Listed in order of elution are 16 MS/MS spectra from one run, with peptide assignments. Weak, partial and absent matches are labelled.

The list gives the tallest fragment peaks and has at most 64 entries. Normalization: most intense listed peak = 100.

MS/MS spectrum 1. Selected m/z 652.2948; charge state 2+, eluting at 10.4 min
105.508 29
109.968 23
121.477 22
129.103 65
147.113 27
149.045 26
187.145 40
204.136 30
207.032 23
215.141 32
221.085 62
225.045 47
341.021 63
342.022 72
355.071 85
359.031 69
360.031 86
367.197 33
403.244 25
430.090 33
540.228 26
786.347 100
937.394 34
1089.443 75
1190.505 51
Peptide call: ITSTDPNADYGK and a sodium ion in place of a proton (+21.982 Da), position not fixed by the fragments - 0.90
Assignments: y7 (786.347), y10 (1089.443), y1-H2O (129.103), y11 (1190.505), a2 (187.145), b9 (937.394), y3 (367.197), b2 (215.141), y2 (204.136), y1 (147.113)

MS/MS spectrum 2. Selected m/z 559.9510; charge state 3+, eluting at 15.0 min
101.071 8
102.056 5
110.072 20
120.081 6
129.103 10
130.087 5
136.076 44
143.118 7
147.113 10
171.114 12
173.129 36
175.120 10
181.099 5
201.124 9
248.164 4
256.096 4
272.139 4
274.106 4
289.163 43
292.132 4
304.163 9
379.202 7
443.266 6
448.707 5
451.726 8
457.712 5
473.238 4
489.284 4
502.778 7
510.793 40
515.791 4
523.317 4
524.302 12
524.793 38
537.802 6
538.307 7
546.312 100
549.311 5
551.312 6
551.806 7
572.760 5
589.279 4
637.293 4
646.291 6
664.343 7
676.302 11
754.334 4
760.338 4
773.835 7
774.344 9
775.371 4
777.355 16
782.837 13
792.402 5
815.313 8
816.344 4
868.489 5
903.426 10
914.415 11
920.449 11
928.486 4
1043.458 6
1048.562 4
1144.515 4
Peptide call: unknown

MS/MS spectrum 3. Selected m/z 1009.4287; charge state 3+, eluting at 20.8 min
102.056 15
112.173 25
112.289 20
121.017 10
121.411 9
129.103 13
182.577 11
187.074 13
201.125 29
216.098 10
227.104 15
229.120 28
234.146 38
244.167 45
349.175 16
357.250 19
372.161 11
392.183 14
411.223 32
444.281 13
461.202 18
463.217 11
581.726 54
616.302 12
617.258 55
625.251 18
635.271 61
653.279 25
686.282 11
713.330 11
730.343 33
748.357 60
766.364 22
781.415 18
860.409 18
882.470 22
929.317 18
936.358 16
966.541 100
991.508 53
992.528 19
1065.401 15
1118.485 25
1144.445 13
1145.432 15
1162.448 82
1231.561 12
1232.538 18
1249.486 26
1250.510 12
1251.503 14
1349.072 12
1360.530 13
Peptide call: VESDKTAEEELSSGGEQSPENEDDNDSK picked at isotope +1 - 0.90
Mods: none
Bonds covered: 11 of 27
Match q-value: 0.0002
Assignments: y10 (1162.448), y10++ (581.726), y2 (234.146), a2 (201.125), b2 (229.120), y11 (1249.486), b10 (1118.485), y11++ (625.251), b8 (860.409), y3 (349.175), y8 (936.358), immonium E (102.056), y9 (1065.401), y10-NH3 (1145.432), y1-H2O (129.103), y10-H2O (1144.445), y12-NH3 (1360.530), b11 (1231.561), y4 (463.217)

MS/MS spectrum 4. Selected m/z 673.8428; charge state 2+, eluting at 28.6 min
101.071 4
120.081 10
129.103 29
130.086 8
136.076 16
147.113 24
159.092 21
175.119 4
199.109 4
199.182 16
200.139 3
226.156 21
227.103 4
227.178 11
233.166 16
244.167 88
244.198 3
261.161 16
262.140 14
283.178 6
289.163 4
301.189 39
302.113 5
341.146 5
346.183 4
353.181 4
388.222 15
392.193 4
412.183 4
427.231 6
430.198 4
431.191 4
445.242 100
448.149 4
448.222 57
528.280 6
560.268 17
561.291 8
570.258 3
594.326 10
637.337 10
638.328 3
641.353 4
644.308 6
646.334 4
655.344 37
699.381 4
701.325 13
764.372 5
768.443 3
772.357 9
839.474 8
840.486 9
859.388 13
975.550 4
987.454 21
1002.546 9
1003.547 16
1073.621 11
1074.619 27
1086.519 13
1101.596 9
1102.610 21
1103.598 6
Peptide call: LFVGASAGPEENR - 0.90
Mods: none
Bonds covered: 8 of 12
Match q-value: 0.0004
Assignments: y10 (987.454), a2 (233.166), b2 (261.161), y8 (859.388), y11 (1086.519), y6 (701.325), immonium F (120.081), y7 (772.357), y5 (644.308), y1 (175.119), y8++ (430.198), y2 (289.163)

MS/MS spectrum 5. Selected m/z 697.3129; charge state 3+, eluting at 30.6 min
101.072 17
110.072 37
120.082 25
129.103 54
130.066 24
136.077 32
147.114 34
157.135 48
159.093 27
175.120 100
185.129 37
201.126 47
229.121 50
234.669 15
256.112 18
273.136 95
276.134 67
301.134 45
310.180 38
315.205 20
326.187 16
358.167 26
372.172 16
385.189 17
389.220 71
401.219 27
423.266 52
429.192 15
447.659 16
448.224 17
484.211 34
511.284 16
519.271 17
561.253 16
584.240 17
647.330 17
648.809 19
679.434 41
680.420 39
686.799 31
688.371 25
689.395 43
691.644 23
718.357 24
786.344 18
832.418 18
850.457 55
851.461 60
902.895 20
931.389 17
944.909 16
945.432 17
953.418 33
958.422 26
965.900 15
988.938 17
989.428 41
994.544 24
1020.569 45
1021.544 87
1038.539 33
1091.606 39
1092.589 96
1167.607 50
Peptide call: IATSQEAIDQYNAQATGDR and a potassium ion in place of a proton (+37.956 Da), position not fixed by the fragments - 0.40
Assignments: y1 (175.120), a2 (157.135), b2 (185.129), y17++ (953.418), immonium Y (136.077), y7 (718.357), precursor-NH3+++ (691.644), y16++ (902.895), y14-H2O++ (786.344), y8 (832.418), immonium Q (101.072), y4 (448.224), y18++ (988.938), y6 (647.330), y17-NH3++ (944.909)

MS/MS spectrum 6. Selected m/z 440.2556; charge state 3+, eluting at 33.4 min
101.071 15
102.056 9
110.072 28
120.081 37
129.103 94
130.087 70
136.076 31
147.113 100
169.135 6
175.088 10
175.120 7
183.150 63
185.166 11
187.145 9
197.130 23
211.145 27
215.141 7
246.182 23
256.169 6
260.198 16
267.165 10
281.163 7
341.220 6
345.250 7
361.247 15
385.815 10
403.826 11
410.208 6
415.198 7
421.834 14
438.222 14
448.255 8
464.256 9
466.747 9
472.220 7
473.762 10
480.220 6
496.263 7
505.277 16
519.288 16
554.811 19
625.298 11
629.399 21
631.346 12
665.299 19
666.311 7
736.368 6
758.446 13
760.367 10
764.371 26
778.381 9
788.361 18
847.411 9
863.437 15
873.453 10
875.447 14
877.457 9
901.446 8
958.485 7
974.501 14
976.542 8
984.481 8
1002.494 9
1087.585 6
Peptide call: PLVGGHEGAGVVVK - 0.99
Mods: none
Bonds covered: 9 of 13
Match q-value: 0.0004
Assignments: y1 (147.113), y1-H2O (129.103), y1-NH3 (130.087), a2 (183.150), immonium H (110.072), b2 (211.145), y2 (246.182), y7 (629.399), y12++ (554.811), y11++ (505.277), b11 (974.501), b10++ (438.222), b10 (875.447), y8 (758.446), immonium E (102.056), y9++ (448.255), b6++ (281.163), y3 (345.250)

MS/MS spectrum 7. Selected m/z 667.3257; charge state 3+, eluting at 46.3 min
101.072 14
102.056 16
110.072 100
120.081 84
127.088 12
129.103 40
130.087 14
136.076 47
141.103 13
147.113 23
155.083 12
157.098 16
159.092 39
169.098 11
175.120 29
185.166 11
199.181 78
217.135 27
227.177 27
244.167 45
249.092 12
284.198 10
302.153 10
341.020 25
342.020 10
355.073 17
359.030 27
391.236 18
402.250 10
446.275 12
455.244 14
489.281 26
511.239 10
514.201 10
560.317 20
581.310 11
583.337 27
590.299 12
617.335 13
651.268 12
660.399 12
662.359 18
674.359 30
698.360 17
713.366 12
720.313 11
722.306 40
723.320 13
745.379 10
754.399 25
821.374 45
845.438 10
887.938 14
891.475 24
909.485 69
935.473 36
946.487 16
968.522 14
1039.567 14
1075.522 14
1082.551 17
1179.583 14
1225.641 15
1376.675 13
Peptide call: NDFHHAVPFGGFNASGLGR - 0.99
Mods: none
Bonds covered: 11 of 18
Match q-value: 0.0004
Assignments: immonium H (110.072), immonium F (120.081), b7 (821.374), b6 (722.306), y10 (935.473), y7 (674.359), y1 (175.120), y5 (489.281), y6 (560.317), y11 (1082.551), y12 (1179.583), b5 (651.268), b4-NH3++ (249.092), y12++ (590.299), b4 (514.201), y4 (402.250), int PFG (302.153)

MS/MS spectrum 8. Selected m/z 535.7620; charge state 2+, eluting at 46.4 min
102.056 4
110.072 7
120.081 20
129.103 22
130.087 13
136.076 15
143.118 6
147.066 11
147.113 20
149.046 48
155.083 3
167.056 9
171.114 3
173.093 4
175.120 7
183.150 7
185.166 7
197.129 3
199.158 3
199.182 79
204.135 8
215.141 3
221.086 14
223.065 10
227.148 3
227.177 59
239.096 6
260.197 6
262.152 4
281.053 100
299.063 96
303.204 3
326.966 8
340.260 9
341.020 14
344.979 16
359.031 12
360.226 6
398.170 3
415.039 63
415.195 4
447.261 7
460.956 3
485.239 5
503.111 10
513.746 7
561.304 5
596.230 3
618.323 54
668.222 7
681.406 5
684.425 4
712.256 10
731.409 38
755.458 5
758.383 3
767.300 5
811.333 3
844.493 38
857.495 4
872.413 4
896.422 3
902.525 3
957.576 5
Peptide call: TPNFDDVLK with a sodium ion in place of a proton (+21.982 Da); the site is not settled - 0.40
Assignments: y1-H2O (129.103), immonium F (120.081), y1 (147.113), y1-NH3 (130.087), b6 (712.256), y2 (260.197), y8++ (485.239), y7 (872.413), b7 (811.333), a2 (171.114), y6 (758.383)

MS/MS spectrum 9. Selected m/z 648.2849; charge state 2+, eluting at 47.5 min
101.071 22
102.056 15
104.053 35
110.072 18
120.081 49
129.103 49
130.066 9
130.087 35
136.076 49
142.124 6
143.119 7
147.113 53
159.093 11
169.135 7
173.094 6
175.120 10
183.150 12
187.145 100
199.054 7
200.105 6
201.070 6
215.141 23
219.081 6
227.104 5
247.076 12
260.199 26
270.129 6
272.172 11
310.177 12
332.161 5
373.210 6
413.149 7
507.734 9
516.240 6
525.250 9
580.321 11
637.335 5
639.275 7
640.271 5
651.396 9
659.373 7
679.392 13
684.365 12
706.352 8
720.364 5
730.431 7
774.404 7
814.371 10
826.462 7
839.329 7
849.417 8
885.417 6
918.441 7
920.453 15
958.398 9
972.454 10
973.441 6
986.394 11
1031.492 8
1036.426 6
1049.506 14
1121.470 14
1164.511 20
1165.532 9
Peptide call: MDEAEQLFYK plus a sodium ion in place of a proton (+21.982 Da), site not determined - 0.90
Assignments: y1 (147.113), immonium Y (136.076), immonium F (120.081), y1-H2O (129.103), y1-NH3 (130.087), immonium M (104.053), immonium Q (101.071), y9 (1164.511), immonium E (102.056), y7 (920.453), y8 (1049.506), b2 (247.076), y2 (310.177), b8 (986.394), y8++ (525.250), a8 (958.398), y8-H2O (1031.492), y6 (849.417), precursor-H2O++ (639.275), b7 (839.329), a2 (219.081), y8-H2O++ (516.240)

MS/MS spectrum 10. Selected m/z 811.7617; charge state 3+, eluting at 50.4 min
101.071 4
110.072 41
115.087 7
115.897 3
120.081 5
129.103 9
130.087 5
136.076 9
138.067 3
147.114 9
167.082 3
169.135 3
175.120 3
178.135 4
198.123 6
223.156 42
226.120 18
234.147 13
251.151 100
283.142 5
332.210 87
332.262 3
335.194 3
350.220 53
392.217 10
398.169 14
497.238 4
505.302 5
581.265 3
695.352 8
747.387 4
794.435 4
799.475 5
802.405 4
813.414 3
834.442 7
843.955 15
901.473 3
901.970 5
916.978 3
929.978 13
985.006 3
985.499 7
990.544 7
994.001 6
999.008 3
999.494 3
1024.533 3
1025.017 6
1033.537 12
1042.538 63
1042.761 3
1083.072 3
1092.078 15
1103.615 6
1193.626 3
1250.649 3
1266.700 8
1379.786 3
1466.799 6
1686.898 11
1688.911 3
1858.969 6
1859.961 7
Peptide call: HLVPQGN(deam)GYSLYIRPTMIGTSK - 0.99
Mods: deamidation on N7
Bonds covered: 17 of 21
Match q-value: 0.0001
Assignments: b2 (251.151), b3-H2O (332.210), y19++ (1042.538), b3 (350.220), a2 (223.156), immonium H (110.072), int PQ (226.120), y15++ (843.955), y20++ (1092.078), int PQGN(deam) (398.169), y17++ (929.978), y2 (234.147), y19-H2O++ (1033.537), y15 (1686.898), y4 (392.217), immonium Y (136.076), y1-H2O (129.103), y1 (147.114), y11 (1266.700), y8 (834.442), y17 isotope (1859.961), y18-NH3++ (985.499), y9 (990.544), y17 (1858.969), y18++ (994.001), y10 (1103.615), y13 (1466.799), int PQ-CO (198.123), y1-NH3 (130.087), y5 (505.302), int PQG (283.142), y16++ isotope (901.970), b7 (747.387), immonium Q (101.071), y3 (335.194), y16++ (901.473), y20-H2O++ (1083.072), y12 (1379.786), y18-H2O++ (985.006)

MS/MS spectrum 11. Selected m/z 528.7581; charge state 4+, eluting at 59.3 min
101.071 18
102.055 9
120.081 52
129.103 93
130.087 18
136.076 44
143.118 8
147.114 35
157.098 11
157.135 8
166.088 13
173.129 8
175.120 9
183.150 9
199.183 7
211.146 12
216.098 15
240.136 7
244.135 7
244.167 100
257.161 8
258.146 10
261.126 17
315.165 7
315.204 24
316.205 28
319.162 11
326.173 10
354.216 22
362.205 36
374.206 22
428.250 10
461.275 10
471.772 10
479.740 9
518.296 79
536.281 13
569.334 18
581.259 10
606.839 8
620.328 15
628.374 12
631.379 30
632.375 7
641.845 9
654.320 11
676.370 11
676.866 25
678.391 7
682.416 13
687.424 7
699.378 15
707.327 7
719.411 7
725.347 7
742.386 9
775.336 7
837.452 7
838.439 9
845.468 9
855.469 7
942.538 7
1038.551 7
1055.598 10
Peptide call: KGPAPLNLEIPAYEFDGDK and a calcium ion in place of two protons (+37.947 Da), position not fixed by the fragments - 0.40
Assignments: y1-H2O (129.103), immonium F (120.081), immonium Y (136.076), y1 (147.114), b4 (354.216), y1-NH3 (130.087), b12++ (620.328), b10++ (536.281), y3 (319.162), y5 (581.259), b9++ (479.740), immonium E (102.055), b7 (678.391)

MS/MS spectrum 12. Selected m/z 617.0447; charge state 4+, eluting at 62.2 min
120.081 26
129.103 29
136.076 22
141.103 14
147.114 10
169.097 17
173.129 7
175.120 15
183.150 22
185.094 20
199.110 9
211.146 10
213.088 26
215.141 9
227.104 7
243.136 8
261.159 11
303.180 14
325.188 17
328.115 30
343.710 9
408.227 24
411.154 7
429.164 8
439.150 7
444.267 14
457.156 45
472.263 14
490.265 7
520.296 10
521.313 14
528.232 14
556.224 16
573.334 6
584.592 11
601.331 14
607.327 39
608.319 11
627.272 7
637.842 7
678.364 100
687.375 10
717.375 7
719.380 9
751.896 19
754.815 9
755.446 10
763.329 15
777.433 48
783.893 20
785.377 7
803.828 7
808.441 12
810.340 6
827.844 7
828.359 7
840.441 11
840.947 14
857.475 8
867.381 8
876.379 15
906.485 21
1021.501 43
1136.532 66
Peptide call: IEKETLPESTSLDSFNDFLNK + a potassium ion in place of a proton (+37.956 Da) (site open) - 0.40
Assignments: y1-H2O (129.103), immonium F (120.081), y15++ (876.379), y13++ (763.329), y4 (521.313), b5 (601.331), y2 (261.159), b11++ (608.319), y1 (147.114), y13-NH3++ (754.815), a2 (215.141), y15-H2O++ (867.381), b2 (243.136), y14++ (827.844)

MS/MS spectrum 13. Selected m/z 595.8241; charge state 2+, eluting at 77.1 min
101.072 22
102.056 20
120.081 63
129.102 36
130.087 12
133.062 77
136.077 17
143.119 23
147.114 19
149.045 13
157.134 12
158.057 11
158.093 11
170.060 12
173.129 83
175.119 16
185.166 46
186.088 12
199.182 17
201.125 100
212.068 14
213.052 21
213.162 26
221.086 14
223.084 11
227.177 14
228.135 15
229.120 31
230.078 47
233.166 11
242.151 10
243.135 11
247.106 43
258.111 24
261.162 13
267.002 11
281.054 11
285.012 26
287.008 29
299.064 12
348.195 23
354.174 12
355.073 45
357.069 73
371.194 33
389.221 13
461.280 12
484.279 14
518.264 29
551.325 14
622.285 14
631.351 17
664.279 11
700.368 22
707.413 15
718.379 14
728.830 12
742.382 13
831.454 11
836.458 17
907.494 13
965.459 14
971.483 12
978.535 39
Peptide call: TVFIQELINN - 0.99
Mods: none
Bonds covered: 7 of 9
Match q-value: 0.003
Assignments: b2 (201.125), a2 (173.129), y1 (133.062), immonium F (120.081), y2-NH3 (230.078), y2 (247.106), int IQE (371.194), int FIQE (518.264), b3 (348.195), immonium Q (101.072), b6-H2O (700.368), immonium E (102.056), b6 (718.379), int IQEL (484.279), int FIQ (389.221), b4 (461.280), b7 (831.454)

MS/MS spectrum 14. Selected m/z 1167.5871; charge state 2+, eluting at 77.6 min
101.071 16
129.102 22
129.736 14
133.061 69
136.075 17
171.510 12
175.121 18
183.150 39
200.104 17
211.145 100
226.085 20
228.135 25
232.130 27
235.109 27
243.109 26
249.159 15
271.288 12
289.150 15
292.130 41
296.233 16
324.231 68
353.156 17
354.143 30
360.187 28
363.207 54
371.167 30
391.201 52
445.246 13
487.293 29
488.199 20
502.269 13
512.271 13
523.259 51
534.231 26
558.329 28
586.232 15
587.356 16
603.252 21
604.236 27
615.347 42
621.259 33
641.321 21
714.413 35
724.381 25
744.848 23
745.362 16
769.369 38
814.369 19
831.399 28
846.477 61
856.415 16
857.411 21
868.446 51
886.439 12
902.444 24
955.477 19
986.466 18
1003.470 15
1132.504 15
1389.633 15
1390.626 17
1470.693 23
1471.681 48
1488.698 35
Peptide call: QNQYSPLATEEQVPLIYAGVN - 0.99
Mods: none
Bonds covered: 14 of 20
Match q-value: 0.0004
Assignments: int PL (211.145), y1 (133.061), int PLI (324.231), y8 (846.477), int YAGV (391.201), y5 (523.259), b13-NH3 (1471.681), int PLIYAG (615.347), int QY (292.130), int PL-CO (183.150), b13 (1488.698), b5 (621.259), b3-NH3 (354.143), b3 (371.167), int PLIY (487.293), b7 (831.399), int PLIYA (558.329), y4 (360.187), y2 (232.130), int YA (235.109), b5-NH3 (604.236), b2 (243.109), b4 (534.231), int QV (228.135), b8 (902.444), b13-H2O (1470.693), b5-H2O (603.252), int TEEQ (488.199), b2-NH3 (226.085), b7-NH3 (814.369), b9-NH3 (986.466), b3-H2O (353.156), immonium Y (136.075), b12 isotope (1390.626), a1 (101.071), y3 (289.150), b9 (1003.470), b12 (1389.633), int PLATE (512.271)

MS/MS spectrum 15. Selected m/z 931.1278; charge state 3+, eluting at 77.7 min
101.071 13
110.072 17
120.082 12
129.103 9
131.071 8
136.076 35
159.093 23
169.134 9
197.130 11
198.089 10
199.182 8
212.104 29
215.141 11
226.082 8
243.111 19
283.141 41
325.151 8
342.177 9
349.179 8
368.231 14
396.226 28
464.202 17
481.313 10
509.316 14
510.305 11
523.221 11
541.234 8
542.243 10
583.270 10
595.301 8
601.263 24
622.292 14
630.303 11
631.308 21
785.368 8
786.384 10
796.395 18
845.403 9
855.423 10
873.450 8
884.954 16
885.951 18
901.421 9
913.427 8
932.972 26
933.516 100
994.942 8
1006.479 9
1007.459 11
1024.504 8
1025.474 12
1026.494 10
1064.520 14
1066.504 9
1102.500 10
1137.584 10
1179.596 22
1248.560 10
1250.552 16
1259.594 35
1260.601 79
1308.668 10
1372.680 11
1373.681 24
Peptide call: QNVDTVFGYPGGAILPVYDAIHN(deam)SDK - 0.90
Mods: deamidation on N23
Bonds covered: 7 of 25
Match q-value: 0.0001
Assignments: int PGGA (283.141), immonium Y (136.076), y11 (1259.594), int PGG (212.104), int PGGAI (396.226), y5 (601.263), b2 (243.111), immonium H (110.072), y4 (464.202), a1 (101.071), immonium F (120.082), y12 (1372.680), y11++ (630.303), b9-NH3 (1007.459), b7-H2O (786.384), b9-H2O (1006.479), b3 (342.177), y1-H2O (129.103), b3-NH3 (325.151), b5-NH3 (541.234), y3 (349.179), b2-NH3 (226.082)

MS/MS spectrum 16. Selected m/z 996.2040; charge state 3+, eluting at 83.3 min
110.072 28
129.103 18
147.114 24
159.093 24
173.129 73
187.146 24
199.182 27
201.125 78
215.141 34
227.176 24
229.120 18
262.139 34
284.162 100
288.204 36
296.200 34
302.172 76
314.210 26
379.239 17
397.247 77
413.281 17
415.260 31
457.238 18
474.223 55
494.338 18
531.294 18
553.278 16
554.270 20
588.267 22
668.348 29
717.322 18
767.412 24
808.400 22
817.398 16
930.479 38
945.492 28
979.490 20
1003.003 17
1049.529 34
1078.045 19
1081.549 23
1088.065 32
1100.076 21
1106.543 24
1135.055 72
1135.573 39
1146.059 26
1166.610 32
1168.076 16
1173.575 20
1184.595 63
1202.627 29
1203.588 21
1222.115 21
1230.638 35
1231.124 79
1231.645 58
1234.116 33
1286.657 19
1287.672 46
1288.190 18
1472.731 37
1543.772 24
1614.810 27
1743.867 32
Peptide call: SITLLGAGTGINPLYQLAHHIVENPN(deam)DK - 0.85
Mods: deamidation on N26
Bonds covered: 9 of 27
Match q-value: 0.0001
Assignments: b3-H2O (284.162), b2 (201.125), b4-H2O (397.247), b3 (302.172), a2 (173.129), y4 (474.223), y18-H2O++ (1049.529), y2 (262.139), b4 (415.260), immonium H (110.072), y1 (147.114), y5 (588.267), y10 (1203.588), y24++ (1286.657), y19-H2O++ (1078.045), y6 (717.322), y1-H2O (129.103)

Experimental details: Sample source (organism): Saccharomyces cerevisiae. The study screens AMPylated (and phosphorylated) proteins in yeast mitochondria from wild-type cells and cells lacking the SelO-family AMPylase Fmp40. Percoll-purified mitochondria from both strains were analysed label-free, alongside Trx3-myc pull-downs from both backgrounds. A role for Atp16 serine 29 modification in ATP synthase coupling was then tested with point mutants. Recorded for this sample: material: mitochondria; genotype: fmp40 deletion; method: Orbitrap Exploris 480, DDA positive mode. The peptides come from proteins digested with trypsin. Which fragmentation method? HCD.